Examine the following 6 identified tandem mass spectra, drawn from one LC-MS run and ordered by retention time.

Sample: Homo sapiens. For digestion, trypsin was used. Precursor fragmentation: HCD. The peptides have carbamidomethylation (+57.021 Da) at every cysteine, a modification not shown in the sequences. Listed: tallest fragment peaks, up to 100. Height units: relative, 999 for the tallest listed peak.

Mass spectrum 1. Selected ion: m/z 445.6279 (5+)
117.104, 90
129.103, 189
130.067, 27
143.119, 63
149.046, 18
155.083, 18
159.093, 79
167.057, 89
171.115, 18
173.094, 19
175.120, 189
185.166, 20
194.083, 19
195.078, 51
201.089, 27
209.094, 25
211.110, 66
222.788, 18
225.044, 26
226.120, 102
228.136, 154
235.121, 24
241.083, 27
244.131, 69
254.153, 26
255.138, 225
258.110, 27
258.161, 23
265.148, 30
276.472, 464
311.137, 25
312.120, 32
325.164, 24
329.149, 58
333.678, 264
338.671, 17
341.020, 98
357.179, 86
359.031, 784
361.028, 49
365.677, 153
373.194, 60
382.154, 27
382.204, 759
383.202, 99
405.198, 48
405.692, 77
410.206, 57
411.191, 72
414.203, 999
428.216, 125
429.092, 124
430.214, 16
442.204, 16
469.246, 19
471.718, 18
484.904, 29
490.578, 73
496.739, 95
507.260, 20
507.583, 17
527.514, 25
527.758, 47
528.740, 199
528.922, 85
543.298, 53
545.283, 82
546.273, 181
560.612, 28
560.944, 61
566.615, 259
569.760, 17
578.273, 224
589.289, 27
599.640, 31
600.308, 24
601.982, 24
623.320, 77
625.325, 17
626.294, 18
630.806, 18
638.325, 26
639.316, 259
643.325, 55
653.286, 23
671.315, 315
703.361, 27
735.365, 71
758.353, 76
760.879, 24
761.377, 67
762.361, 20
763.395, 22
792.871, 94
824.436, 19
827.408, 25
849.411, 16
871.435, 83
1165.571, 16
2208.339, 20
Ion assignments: [(414.203, "y6++"), (382.204, "y6-CH4SO++"), (276.472, "y6+++"), (671.315, "y10++"), (333.678, "y5-CH4SO++"), (639.316, "y10-CH4SO++"), (566.615, "y13+++"), (578.273, "y9++"), (528.740, "y8++"), (175.120, "y1"), (546.273, "y9-CH4SO++"), (228.136, "b2"), (365.677, "y5++"), (428.216, "b4"), (496.739, "y8-CH4SO++"), (792.871, "y12++"), (357.179, "b3"), (528.922, "y12+++"), (159.093, "imm W"), (623.320, "y15+++"), (405.692, "y6-NH3++"), (490.578, "y11+++"), (411.191, "b4-NH3"), (735.365, "y11++"), (244.131, "int. DK"), (211.110, "b2-NH3"), (143.119, "int. AV-CO"), (329.149, "int. QEA"), (410.206, "b4-H2O"), (543.298, "int. LDKW"), (405.198, "y6-H2O++"), (599.640, "y14+++"), (258.110, "int. QE"), (703.361, "y11-CH4SO++"), (201.089, "int. EA"), (311.137, "int. QEA-H2O"), (827.408, "y6"), (235.121, "int. PH"), (760.879, "y12-CH4SO++"), (653.286, "int. PHRM[+15.9949]D"), (173.094, "int. EA-CO"), (471.718, "y7++"), (171.115, "int. AV"), (569.760, "y9-NH3++"), (430.214, "int. DKW"), (849.411, "y13++")]
Best match: VQEAVLDKWVNDPHRM[+15.9949]DR, 0.99
Modified residues: oxidation on M16
Monoisotopic mass: 2223.0855 Da
Share of listed intensity explained: 66%
Organism: Homo sapiens
Residues whose order the peaks leave open: V1-Q2, H14-D17

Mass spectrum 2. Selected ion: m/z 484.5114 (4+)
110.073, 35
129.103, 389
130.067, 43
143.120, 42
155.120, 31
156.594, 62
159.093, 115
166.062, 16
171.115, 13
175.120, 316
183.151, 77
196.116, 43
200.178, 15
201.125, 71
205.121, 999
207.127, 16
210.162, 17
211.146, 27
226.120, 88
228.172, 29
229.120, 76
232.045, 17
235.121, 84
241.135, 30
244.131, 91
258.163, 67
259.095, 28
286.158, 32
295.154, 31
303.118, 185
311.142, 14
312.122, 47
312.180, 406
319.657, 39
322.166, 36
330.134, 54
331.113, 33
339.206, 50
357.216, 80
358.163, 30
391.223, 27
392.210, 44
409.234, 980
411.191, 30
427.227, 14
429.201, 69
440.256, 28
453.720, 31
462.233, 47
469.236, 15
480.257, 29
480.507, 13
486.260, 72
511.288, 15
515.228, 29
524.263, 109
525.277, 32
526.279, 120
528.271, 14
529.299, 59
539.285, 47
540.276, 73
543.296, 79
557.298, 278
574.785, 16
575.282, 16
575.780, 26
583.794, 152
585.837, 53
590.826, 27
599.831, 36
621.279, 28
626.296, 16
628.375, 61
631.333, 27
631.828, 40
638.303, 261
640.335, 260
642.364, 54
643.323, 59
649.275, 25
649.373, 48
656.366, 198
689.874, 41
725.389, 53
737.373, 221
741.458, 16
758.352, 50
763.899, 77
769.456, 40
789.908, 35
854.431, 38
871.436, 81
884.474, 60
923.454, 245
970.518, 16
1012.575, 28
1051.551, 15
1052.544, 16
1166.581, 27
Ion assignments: [(205.121, "y3++"), (409.234, "y3"), (312.180, "y2"), (175.120, "y1"), (557.298, "b5"), (638.303, "y5"), (640.335, "y10++"), (923.454, "y7"), (737.373, "y6"), (656.366, "b6"), (583.794, "y9++"), (526.279, "y8++"), (159.093, "imm W"), (524.263, "y4"), (244.131, "int. DK"), (235.121, "b4-NH3++"), (357.216, "b3"), (543.296, "int. LDKW"), (763.899, "b13++"), (229.120, "int. VQ[+0.9840]"), (540.276, "b5-NH3"), (486.260, "b4"), (201.125, "int. VQ[+0.9840]-CO"), (429.201, "int. VQ[+0.9840]EA"), (258.163, "int. WV-CO"), (156.594, "y2++"), (628.375, "a6"), (884.474, "b8"), (529.299, "a5"), (330.134, "int. Q[+0.9840]EA"), (725.389, "y12++"), (339.206, "b3-H2O"), (649.373, "b11++"), (462.233, "y7++"), (312.122, "int. Q[+0.9840]EA-H2O"), (539.285, "b5-H2O"), (392.210, "y3-NH3"), (143.120, "int. AV-CO"), (689.874, "y11++"), (769.456, "b7"), (631.828, "y10-NH3++"), (319.657, "y5++"), (854.431, "y14++"), (599.831, "b10++"), (110.073, "imm H"), (789.908, "y13++"), (286.158, "int. WV"), (453.720, "y7-NH3++"), (295.154, "y2-NH3"), (358.163, "int. VQ[+0.9840]E"), (228.172, "b2"), (515.228, "int. WVND"), (480.257, "parent-NH3++++"), (1012.575, "b9"), (621.279, "y5-NH3"), (259.095, "int. Q[+0.9840]E"), (391.223, "y3-H2O"), (1166.581, "y9"), (631.333, "y10-H2O++"), (211.146, "b2-NH3"), (590.826, "b10-H2O++"), (210.162, "b2-H2O"), (575.282, "y9-NH3++"), (741.458, "a7"), (574.785, "y9-H2O++"), (1051.551, "y8"), (469.236, "b4-NH3"), (200.178, "a2"), (311.142, "y5-NH3++"), (427.227, "y10+++"), (480.507, "parent-NH3++++ 13C"), (171.115, "int. AV")]
Best match: KVQ[+0.9840]EAVLDKWVNDPHR, 0.99
Modified residues: deamidation on Q3
Monoisotopic mass: 1934.0010 Da
Share of listed intensity explained: 82%
Organism: Homo sapiens
Residues whose order the peaks leave open: K1-V2

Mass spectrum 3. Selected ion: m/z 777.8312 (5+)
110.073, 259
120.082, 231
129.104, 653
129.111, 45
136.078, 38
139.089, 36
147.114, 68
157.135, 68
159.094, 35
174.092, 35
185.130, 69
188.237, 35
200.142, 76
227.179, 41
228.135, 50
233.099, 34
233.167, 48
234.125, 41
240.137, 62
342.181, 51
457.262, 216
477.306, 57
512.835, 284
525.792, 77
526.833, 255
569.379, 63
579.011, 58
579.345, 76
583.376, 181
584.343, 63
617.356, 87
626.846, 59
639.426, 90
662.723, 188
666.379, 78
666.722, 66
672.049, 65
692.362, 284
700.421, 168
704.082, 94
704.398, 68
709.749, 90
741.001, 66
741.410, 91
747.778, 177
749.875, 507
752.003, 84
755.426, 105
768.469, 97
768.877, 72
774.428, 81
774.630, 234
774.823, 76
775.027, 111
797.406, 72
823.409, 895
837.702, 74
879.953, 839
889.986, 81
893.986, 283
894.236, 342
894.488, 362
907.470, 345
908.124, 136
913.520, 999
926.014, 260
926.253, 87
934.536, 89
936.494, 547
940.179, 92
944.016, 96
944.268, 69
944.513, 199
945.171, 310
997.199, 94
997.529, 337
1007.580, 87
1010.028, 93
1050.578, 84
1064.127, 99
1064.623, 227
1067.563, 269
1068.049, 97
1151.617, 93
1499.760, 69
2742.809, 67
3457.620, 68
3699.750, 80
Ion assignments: [(913.520, "y8"), (823.409, "y14++"), (879.953, "y15++"), (129.104, "y1-H2O"), (936.494, "y16++"), (749.875, "y13++"), (907.470, "y23+++"), (945.171, "y24+++"), (692.362, "y12++"), (110.073, "imm H"), (526.833, "b10++"), (774.630, "parent-NH3^5 13C"), (120.082, "imm F"), (1064.623, "b19++ 13C"), (457.262, "y8++"), (583.376, "b11++"), (775.027, "parent-NH3^5 13C3"), (1064.127, "b19++"), (768.469, "b7"), (997.199, "y26+++"), (1010.028, "y17++"), (1151.617, "y10"), (639.426, "b6"), (709.749, "b19+++"), (1007.580, "b18++"), (1050.578, "y9"), (774.428, "parent-NH3^5"), (525.792, "y9++"), (200.142, "int. AK"), (774.823, "parent-NH3^5 13C2"), (185.130, "b2"), (157.135, "a2"), (147.114, "y1"), (672.049, "b18+++"), (626.846, "y11++"), (342.181, "int. NNI"), (228.135, "int. NL"), (227.179, "int. LL"), (233.099, "int. MT")]
Best match: LAKNLVEKGVLTTEKQNFLLFDMTTHPLTNNNIK, 0.99
Modified residues: none
Monoisotopic mass: 3884.0870 Da
Share of listed intensity explained: 61%
Organism: Homo sapiens
Residues whose order the peaks leave open: L1-A2, K3-V6, G9-V10, T12-N17, P27-I33

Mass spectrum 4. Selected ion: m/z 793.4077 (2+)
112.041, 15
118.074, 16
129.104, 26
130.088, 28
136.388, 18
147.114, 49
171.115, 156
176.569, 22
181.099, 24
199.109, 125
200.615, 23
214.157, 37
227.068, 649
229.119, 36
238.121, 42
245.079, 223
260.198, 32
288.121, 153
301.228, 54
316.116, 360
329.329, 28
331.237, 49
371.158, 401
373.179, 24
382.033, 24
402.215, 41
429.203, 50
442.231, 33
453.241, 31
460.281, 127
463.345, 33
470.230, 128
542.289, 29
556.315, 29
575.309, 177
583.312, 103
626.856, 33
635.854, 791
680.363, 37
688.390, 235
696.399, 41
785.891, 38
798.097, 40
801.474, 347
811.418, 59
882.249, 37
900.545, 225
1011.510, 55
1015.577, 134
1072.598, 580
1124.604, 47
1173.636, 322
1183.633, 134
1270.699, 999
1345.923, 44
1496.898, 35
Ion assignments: [(1270.699, "y12"), (635.854, "y12++"), (227.068, "b2-H2O"), (1072.598, "y10"), (371.158, "int. PTGD"), (316.116, "b3"), (801.474, "y7"), (1173.636, "y11"), (688.390, "y6"), (900.545, "y8"), (245.079, "b2"), (575.309, "y5"), (171.115, "int. PT-CO"), (288.121, "a3"), (1015.577, "y9"), (470.230, "int. PTGDV"), (460.281, "y4"), (199.109, "int. PT"), (583.312, "int. PTGDVL"), (1011.510, "b10"), (429.203, "int. LDEA"), (147.114, "y1"), (331.237, "y3"), (229.119, "int. LD"), (260.198, "y2"), (130.088, "y1-NH3"), (129.104, "y1-H2O"), (181.099, "int. PT-H2O")]
Best match: [+42.0106]-SDAPTGDVLLDEALK, 0.99
Modified residues: acetylation on the N-terminus
Monoisotopic mass: 1584.7883 Da
Share of listed intensity explained: 86%
Organism: Homo sapiens
Residues whose order the peaks leave open: S1-D2

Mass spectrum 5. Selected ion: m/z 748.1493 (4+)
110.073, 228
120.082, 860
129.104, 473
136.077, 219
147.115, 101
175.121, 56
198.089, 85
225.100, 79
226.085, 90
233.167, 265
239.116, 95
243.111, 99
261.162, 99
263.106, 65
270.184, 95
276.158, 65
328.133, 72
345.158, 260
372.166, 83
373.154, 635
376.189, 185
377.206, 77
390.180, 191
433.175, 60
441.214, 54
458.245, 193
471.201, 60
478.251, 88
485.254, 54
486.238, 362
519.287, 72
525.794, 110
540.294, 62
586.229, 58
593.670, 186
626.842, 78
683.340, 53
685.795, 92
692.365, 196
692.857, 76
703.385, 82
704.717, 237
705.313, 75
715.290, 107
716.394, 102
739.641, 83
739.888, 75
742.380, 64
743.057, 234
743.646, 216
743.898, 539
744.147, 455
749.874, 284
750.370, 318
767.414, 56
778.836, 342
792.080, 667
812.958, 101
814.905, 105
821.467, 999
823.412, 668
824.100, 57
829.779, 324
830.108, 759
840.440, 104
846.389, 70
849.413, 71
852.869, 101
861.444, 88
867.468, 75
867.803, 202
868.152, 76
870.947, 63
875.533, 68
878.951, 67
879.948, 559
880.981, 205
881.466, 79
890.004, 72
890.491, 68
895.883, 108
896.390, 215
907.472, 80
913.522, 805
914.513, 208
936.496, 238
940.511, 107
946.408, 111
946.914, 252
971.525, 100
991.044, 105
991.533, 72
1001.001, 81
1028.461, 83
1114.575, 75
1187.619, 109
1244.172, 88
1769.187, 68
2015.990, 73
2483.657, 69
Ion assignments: [(821.467, "y14++"), (120.082, "imm F"), (830.108, "y21+++ 13C"), (823.412, "b14++"), (792.080, "y20+++"), (373.154, "b3-NH3"), (743.898, "parent-NH3++++"), (744.147, "parent-NH3++++ 13C"), (486.238, "b4-NH3"), (829.779, "y21+++"), (704.717, "y18+++"), (743.057, "y19+++"), (110.073, "imm H"), (743.646, "parent-H2O++++"), (867.803, "y22+++ 13C"), (390.180, "b3"), (593.670, "y15+++"), (1187.619, "y20++"), (940.511, "y16++"), (991.044, "y17++"), (814.905, "b14-NH3++"), (147.115, "y1"), (812.958, "y14-NH3++"), (243.111, "b2"), (226.085, "b2-NH3"), (1244.172, "y21++"), (372.166, "b3-H2O"), (225.100, "b2-H2O"), (867.468, "y22+++"), (890.004, "y15++"), (485.254, "b4-H2O")]
Best match: QNFLLFDMTTHPVTNTTEKQRLVKK, 0.90
Modified residues: none
Monoisotopic mass: 2988.5855 Da
Share of listed intensity explained: 49%
Organism: Homo sapiens
Residues whose order the peaks leave open: Q1-N2, P12-T14, N15-K24

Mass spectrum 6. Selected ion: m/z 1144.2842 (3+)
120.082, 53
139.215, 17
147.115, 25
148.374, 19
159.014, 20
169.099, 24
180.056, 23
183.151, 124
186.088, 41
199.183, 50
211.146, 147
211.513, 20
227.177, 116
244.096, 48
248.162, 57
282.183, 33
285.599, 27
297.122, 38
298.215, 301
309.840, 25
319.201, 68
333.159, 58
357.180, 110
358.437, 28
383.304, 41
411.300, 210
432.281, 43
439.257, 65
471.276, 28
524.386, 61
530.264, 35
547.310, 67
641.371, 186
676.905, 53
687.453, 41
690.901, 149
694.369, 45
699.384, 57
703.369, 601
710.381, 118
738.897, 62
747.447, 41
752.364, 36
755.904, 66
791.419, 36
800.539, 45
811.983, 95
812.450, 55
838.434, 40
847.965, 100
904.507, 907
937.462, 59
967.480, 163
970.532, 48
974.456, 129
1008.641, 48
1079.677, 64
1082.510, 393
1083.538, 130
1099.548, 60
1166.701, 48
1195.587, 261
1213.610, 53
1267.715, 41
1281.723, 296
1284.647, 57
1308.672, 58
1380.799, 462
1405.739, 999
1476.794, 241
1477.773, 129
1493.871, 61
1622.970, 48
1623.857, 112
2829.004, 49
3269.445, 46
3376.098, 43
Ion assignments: [(1405.739, "y12"), (904.507, "b17++"), (703.369, "y12++"), (1380.799, "b13"), (1082.510, "y9"), (298.215, "b3"), (1281.723, "b12"), (1195.587, "y10"), (1476.794, "y13"), (411.300, "b4"), (641.371, "b12++"), (967.480, "y8"), (690.901, "b13++"), (211.146, "int. PL"), (183.151, "int. PL-CO"), (710.381, "y6"), (227.177, "b2"), (1623.857, "y14"), (357.180, "int. LEN"), (811.983, "b15++"), (319.201, "y3"), (547.310, "y5"), (439.257, "int. PLLD"), (1079.677, "b10"), (738.897, "y13++"), (1493.871, "b14"), (524.386, "b5"), (333.159, "int. NAF"), (1308.672, "y11"), (248.162, "y2"), (120.082, "imm F"), (199.183, "a2"), (244.096, "int. EN"), (1008.641, "b9"), (1166.701, "b11"), (800.539, "b7"), (694.369, "y12-H2O++"), (432.281, "y4"), (747.447, "b14++"), (687.453, "b6"), (186.088, "int. NA"), (383.304, "a4"), (838.434, "y7"), (282.183, "int. APL"), (147.115, "y1"), (169.099, "int. AP")]
Best match: LLALIYLAHASDVLENAFAPLLDEQYDLATK, 0.99
Modified residues: none
Monoisotopic mass: 3429.8072 Da
Share of listed intensity explained: 82%
Organism: Homo sapiens
Residues whose order the peaks leave open: A8-H9, N16-A17